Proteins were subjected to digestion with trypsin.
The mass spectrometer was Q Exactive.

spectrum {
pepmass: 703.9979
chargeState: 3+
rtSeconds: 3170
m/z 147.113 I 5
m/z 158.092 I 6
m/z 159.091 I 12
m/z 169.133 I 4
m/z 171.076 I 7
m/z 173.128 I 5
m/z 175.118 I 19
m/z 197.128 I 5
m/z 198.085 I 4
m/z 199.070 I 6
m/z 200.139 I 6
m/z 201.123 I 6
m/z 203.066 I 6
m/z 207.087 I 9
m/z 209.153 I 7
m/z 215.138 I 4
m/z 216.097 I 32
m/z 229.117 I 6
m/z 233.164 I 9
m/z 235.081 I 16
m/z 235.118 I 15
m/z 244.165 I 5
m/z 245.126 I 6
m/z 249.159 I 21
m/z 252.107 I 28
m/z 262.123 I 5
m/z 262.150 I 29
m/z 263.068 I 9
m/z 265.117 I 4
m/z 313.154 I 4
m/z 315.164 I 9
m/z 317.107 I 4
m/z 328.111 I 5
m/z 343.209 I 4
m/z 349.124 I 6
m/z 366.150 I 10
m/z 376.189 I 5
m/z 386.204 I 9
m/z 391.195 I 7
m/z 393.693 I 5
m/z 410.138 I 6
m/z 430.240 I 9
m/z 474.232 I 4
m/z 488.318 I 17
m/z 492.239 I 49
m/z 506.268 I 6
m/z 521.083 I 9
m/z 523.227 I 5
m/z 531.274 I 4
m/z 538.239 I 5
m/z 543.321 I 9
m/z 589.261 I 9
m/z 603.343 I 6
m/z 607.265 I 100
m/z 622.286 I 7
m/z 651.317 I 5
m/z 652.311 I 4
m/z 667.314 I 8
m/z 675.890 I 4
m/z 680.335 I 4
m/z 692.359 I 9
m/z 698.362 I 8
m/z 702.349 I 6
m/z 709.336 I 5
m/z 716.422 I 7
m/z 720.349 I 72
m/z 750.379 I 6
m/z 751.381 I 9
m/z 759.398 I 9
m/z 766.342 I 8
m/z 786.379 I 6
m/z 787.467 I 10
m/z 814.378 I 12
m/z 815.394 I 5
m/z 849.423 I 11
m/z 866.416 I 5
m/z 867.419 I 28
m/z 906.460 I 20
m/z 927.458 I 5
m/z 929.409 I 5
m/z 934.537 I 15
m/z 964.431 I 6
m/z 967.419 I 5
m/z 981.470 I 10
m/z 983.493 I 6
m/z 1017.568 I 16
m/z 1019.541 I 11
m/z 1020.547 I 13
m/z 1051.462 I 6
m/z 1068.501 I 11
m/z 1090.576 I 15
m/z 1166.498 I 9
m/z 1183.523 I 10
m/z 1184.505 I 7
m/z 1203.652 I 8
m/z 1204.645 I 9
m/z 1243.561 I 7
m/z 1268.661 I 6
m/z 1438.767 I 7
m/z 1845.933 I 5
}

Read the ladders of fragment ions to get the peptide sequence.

For precursor m/z 703.9979 and charge 3+: neutral mass 2108.972 Da.

The y-ion series, read from the C-terminus, with a start of 19.018 (water plus a proton):
y1 175.118: +156.100 = R
y2 262.150: +87.032 = S
y3 391.195: +129.045 = E
y4 492.239: +101.044 = T
y5 607.265: +115.026 = D
y6 720.349: +113.084 = L/I
y7 867.419: +147.070 = F
y8 981.470: +114.051 = N
y9 1068.501: +87.031 = S
y10 1183.523: +115.022 = D
The whole peptide (MH+) lies 926.46 above the last y ion, matching a stretch of undetermined residues

b ladder from the N-terminus, baseline proton = 1.007:
b? 667.314: +666.307 = a stretch of undetermined residues
b? 814.378: +147.064 = F
b? 927.458: +113.080 = L/I
b? 1243.561: +316.103 = a stretch of undetermined residues

Result: <gap 666.307>FLDSNFLDTESR, incomplete where a mass is shown. Any L could be I.

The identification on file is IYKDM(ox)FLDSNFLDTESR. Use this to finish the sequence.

- IYKDM(ox): calculated 666.305, observed 666.307
Its calculated mass is 2108.972 Da, and the precursor gives 2108.972.

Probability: 99%
Assigned peaks:
m/z 607.265: y5+
m/z 720.349: y6+
m/z 492.239: y4+
m/z 262.150: y2+
m/z 867.419: y7+
m/z 249.159: a2+
m/z 175.118: y1+
m/z 814.378: b6+
m/z 1068.501: y9+
m/z 981.470: y8+
m/z 1183.523: y10+
m/z 1166.498: y10-NH3+
m/z 589.261: y5-H2O+
m/z 263.068: int(DM(ox))
m/z 667.314: b5+
m/z 391.195: y3+
m/z 1243.561: b10+
m/z 622.286: b10++
m/z 201.123: int(LD-CO)
m/z 410.138: int(DM(ox)F)
m/z 750.379: b6-CH4SO+
m/z 158.092: y1-NH3+
m/z 245.126: y2-NH3+
m/z 1051.462: y9-NH3+
m/z 229.117: int(LD)
m/z 786.379: a6+
m/z 203.066: int(DS)
m/z 964.431: y8-NH3+
m/z 927.458: b7+
m/z 317.107: int(DSN)
m/z 474.232: y4-H2O+
Apparently also in the isolation window: NHNIKPHWM(ox)FALDSIIR (3+, m/z 703.36): b2+ 252.107, b3+ 366.150, y4+ 488.318, y5+ 603.343, y6+ 716.422, y7+ 787.467, y8+ 934.537